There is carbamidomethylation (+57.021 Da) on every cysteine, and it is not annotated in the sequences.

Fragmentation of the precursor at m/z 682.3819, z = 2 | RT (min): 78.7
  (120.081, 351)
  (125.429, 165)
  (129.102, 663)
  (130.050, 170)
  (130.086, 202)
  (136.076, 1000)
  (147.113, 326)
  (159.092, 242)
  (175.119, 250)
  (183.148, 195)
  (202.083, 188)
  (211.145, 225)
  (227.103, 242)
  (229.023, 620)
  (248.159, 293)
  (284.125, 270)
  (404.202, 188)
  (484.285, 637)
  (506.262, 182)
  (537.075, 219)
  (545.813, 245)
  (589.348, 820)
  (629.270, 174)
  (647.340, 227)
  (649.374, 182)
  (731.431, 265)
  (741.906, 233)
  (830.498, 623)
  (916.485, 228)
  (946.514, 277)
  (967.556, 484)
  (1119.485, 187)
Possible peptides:
#1 ADPLHVALEVATK, 0.99
PTMs: none
Elemental formula: C61H102N16O19
Monoisotopic mass: 1362.7507 Da
Error: -1.1 ppm
Matched intensity: 46%
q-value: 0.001
Protein: Rho GTPase-activating protein 39 (ARHGAP39, Q9C0H5)
Protein positions: 761-773
Taxon: Homo sapiens
Fragment matches: 147.113: y1 +K, 248.159: y2 +T, 731.431: y7, 830.498: y8 +V, 967.556: y9 +H, 484.285: y9²⁺, 589.348: y11²⁺ +PL, 284.125: b3 +ADP, 946.514: b9, 129.102: y1-H2O, 130.086: y1-NH3

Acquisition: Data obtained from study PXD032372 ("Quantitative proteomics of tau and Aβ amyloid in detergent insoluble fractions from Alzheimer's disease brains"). The sample is from Homo sapiens. Experimental condition: material: frontal cortex; clinical group: Alzheimer's disease. Proteolysis: trypsin. Spectra were recorded on Orbitrap Eclipse using HCD fragmentation.